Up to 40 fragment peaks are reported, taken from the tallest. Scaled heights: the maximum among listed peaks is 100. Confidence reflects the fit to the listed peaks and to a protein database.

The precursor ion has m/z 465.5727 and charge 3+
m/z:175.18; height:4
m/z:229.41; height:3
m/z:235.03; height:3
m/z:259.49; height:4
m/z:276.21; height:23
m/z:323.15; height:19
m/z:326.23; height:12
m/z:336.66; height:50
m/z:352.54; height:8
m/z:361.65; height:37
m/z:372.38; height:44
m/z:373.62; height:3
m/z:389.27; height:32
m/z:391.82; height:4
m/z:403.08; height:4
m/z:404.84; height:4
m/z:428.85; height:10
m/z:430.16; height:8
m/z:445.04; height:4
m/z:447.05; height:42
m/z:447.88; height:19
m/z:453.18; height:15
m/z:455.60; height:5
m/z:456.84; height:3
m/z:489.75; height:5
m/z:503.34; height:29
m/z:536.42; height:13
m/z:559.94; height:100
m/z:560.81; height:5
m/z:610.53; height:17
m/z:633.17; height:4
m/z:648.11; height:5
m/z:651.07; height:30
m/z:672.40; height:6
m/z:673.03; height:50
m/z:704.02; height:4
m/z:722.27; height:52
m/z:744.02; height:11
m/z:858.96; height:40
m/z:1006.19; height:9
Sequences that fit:
- VM(+15.99)TDPIADFLTR, almost certain
Mods: oxidation on M2
Chemical formula: C61H99N15O20S
Calculated monoisotopic mass: 1393.6912 Da
Matched intensity: 69%
Source protein: Small ribosomal subunit protein uS8 (rpsH, A0A2T5IPA9)
Organism: Trichococcus patagoniensis
Order not shown by the fragments: M2-I6
Identified fragments: 276.21 = y2, 389.27 = y3, 651.07 = y5, 326.23 = y5^2, 722.27 = y6, 361.65 = y6^2, 648.11 = y11^2, 673.03 = b6, 744.02 = b7, 372.38 = b7^2, 858.96 = b8, 430.16 = b8^2, 1006.19 = b9, 503.34 = b9^2, 610.53 = b11^2, 633.17 = y5-H2O, 352.54 = y6-H2O^2, 445.04 = b4-H2O, 559.94 = b5 or b10^2

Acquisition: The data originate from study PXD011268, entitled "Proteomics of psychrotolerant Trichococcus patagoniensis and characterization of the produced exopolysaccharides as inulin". Sample organism: Trichococcus patagoniensis. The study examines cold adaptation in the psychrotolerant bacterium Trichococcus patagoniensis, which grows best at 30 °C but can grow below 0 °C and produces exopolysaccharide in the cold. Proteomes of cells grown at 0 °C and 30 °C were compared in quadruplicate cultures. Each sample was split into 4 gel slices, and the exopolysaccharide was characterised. Experimental condition: strain: DSM 18806T; material: cells; treatment: growth at 30 °C; extract: French press lysate, in-gel tryptic digest; fraction: gel slice d. Peptides were produced with trypsin as the protease. The peptide ions were fragmented by CID; the mass spectrometer was LTQ Orbitrap. The fragment scans are low resolution (about ±0.5 m/z).